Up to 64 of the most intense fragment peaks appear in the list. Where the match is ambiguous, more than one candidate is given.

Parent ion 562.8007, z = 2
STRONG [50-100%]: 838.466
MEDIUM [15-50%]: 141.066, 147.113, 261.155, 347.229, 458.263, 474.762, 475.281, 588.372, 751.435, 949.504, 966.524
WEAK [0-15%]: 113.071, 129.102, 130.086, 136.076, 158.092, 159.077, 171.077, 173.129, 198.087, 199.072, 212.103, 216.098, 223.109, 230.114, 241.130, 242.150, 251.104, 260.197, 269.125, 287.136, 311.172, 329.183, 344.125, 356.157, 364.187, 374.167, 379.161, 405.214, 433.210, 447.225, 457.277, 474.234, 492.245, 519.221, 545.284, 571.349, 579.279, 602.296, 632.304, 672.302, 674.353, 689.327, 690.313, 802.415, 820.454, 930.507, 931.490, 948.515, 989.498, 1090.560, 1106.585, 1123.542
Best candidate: GTQSYLQSLK
ID confidence: 0.99
Monoisotopic mass: 1123.5873 Da
Precursor mass error: -0.4 ppm
Bond coverage: 7 of 9
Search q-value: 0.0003
Measured neutral mass: 1123.587 Da
Residues whose order the peaks leave open: G1-T2, L6-Q7
Interpreted peaks: y7 (838.466); y5 (588.372); y6 (751.435); y8-NH3 (949.504); y3 (347.229); y8-H2O++ (474.762); y8 (966.524); b2-H2O (141.066); y4-NH3 (458.263); y1 (147.113); b3-H2O (269.125); b2 (159.077); Imm-Y (136.076); y7-H2O (820.454); y4-H2O (457.277); internal QSYL (492.245); y2 (260.197); internal QS (216.098); internal LQS-H2O (311.172); internal QS-H2O (198.087); y1-NH3 (130.086); y8-H2O (948.515); internal SY (251.104); internal LQ (242.150); internal LQS (329.183); internal SYL (364.187); y1-H2O (129.102); b4-H2O (356.157); b4 (374.167); internal TQ-H2O (212.103); b6-H2O (632.304); internal YLQ (405.214); internal TQ (230.114); b3 (287.136); internal SY-CO (223.109); internal QSY (379.161); b5-H2O (519.221); y5-NH3 (571.349)

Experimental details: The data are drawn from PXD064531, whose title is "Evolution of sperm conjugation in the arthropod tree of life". Recorded for this sample: organism: Cuerna striata; material: spermatostyles (pooled from several males); extract: SDS-PAGE gel slice, in-gel tryptic digest; fraction: gel slice 3. The peptides result from digestion with trypsin. Measurements were performed with Orbitrap Fusion Lumos as the instrument.